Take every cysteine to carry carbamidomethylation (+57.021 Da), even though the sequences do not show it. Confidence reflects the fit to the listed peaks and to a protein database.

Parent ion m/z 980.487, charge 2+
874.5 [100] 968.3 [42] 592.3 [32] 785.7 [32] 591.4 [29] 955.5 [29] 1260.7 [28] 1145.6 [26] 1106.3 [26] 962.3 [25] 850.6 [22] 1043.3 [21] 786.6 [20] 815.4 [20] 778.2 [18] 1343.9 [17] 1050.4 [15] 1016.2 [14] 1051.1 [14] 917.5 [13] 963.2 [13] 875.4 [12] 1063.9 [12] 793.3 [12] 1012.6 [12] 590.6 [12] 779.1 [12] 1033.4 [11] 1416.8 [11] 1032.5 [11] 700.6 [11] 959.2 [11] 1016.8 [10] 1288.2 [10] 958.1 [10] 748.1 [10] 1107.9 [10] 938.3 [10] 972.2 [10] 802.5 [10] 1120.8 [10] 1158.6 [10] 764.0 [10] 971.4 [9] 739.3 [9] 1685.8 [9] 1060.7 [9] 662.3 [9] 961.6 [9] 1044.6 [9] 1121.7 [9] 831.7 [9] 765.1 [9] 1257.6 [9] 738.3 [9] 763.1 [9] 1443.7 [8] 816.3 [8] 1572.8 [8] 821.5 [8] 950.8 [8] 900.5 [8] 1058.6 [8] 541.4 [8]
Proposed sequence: KAENTGVDLDDVWELQK (confidence 0.99)
PTMs: none | Calculated monoisotopic mass: 1958.9585 Da | Matched intensity: 19% | Cleavages seen: 10 of 16 | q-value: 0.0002 | Neutral mass: 1958.959 Da | Order not shown by the fragments: K1-T5, G6-V7, Q16-K17
Ion assignments:
874.5 [100](none) 968.3 [42](none) 592.3 [32](none) 785.7 [32](none) 591.4 [29](none) 955.5 [29](none) 1260.7 [28](y10) 1145.6 [26](y9) 1106.3 [26](none) 962.3 [25](none) 850.6 [22](none) 1043.3 [21](none) 786.6 [20](none) 815.4 [20](b8) 778.2 [18](none) 1343.9 [17](none) 1050.4 [15](none) 1016.2 [14](none) 1051.1 [14](none) 917.5 [13](y7) 963.2 [13](none) 875.4 [12](none) 1063.9 [12](none) 793.3 [12](none) 1012.6 [12](none) 590.6 [12](none) 779.1 [12](none) 1033.4 [11](none) 1416.8 [11](y12) 1032.5 [11](y8) 700.6 [11](none) 959.2 [11](none) 1016.8 [10](none) 1288.2 [10](none) 958.1 [10](none) 748.1 [10](none) 1107.9 [10](none) 938.3 [10](none) 972.2 [10](none) 802.5 [10](y6) 1120.8 [10](none) 1158.6 [10](b11) 764.0 [10](none) 971.4 [9](precursor-H2O^2) 739.3 [9](none) 1685.8 [9](b15) 1060.7 [9](none) 662.3 [9](none) 961.6 [9](none) 1044.6 [9](none) 1121.7 [9](none) 831.7 [9](none) 765.1 [9](none) 1257.6 [9](b12) 738.3 [9](none) 763.1 [9](none) 1443.7 [8](b13) 816.3 [8](b8 M+1) 1572.8 [8](b14) 821.5 [8](none) 950.8 [8](none) 900.5 [8](none) 1058.6 [8](none) 541.4 [8](none)

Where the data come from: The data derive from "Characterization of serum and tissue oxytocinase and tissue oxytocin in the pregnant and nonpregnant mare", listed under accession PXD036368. Taxon: Equus caballus. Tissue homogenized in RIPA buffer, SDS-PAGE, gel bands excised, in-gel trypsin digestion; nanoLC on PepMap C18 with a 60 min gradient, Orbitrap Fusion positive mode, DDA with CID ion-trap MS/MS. Proteins were digested with trypsin. Mass spectrometer: Orbitrap Fusion. Low-resolution MS/MS; allow 0.5 m/z on fragment masses.